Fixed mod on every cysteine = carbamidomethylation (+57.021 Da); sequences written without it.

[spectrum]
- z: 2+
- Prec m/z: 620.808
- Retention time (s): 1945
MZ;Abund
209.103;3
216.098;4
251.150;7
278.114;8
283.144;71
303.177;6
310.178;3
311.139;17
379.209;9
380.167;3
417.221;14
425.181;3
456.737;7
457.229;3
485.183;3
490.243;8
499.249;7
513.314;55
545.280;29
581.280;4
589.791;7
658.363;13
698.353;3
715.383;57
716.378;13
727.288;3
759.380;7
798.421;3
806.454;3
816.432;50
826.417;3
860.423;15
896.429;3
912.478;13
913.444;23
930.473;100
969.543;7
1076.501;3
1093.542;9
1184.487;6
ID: FYNTGLQNQR
Estimated probability: 99%
Runners-up: none
Calculated monoisotopic mass: 1239.5996 Da
Explained intensity: 70%
Bonds covered: 8 of 9
Source protein: Prolyl endopeptidase (PREP, P48147)
Protein positions: 89-98
Protein's organism: Homo sapiens
Neutral mass: 1239.601 Da
Ions assigned: 216.10 = internal-NT, 278.11 = internal-YN, 283.14 = a2, 303.18 = y2, 311.14 = b2, 417.22 = y3, 425.18 = b3, 456.74 = y8-H2O++, 457.23 = y8-NH3++, 545.28 = y4, 658.36 = y5, 698.35 = y6-NH3, 715.38 = y6, 798.42 = y7-H2O, 816.43 = y7, 913.44 = y8-NH3, 930.47 = y8, 1076.50 = y9-NH3, 1093.54 = y9

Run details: Origin (species): Homo sapiens. How were the ions fragmented? By HCD.